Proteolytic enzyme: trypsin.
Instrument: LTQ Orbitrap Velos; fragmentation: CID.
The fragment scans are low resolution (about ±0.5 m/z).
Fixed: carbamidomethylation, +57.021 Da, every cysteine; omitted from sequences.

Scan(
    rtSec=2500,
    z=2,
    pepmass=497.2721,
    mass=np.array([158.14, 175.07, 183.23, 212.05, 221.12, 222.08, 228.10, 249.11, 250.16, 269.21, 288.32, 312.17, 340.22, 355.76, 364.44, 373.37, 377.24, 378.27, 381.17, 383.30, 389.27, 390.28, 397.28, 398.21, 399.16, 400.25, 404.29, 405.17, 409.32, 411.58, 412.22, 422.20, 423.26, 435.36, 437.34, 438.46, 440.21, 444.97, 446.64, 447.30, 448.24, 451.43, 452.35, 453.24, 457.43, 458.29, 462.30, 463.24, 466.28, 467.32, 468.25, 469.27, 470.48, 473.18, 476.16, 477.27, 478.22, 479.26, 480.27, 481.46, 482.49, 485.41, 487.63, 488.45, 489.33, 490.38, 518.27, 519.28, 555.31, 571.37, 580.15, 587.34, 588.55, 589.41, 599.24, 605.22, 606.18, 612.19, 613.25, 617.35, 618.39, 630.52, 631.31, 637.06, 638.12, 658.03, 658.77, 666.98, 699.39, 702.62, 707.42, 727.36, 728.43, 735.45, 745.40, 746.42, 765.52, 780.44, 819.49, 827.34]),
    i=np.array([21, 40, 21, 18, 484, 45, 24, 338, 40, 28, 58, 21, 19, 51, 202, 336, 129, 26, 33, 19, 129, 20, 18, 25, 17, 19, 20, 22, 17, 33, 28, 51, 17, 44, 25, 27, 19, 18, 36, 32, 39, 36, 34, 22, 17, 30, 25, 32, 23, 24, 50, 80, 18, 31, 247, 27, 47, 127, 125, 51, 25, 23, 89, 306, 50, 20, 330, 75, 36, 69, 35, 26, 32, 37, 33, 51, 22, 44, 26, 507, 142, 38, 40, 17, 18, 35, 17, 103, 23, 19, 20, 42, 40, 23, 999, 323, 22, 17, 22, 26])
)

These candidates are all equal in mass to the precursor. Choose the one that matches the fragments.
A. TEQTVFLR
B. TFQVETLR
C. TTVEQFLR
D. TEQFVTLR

TFQVETLR, option B.

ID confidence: 99%
Peak assignments: [(175.07, "y1"), (288.32, "y2"), (389.27, "y3"), (518.27, "y4"), (617.35, "y5"), (745.40, "y6"), (373.37, "y6++"), (249.11, "b2"), (377.24, "b3"), (476.16, "b4"), (605.22, "b5"), (819.49, "b7"), (727.36, "y6-H2O"), (364.44, "y6-H2O++"), (458.29, "b4-H2O"), (587.34, "b5-H2O"), (221.12, "a2"), (488.45, "p-H2O++"), (378.27, "b3 isotope"), (390.28, "y3 isotope"), (477.27, "b4 isotope"), (519.28, "y4 isotope"), (606.18, "b5 isotope"), (618.39, "y5 isotope"), (746.42, "y6 isotope")]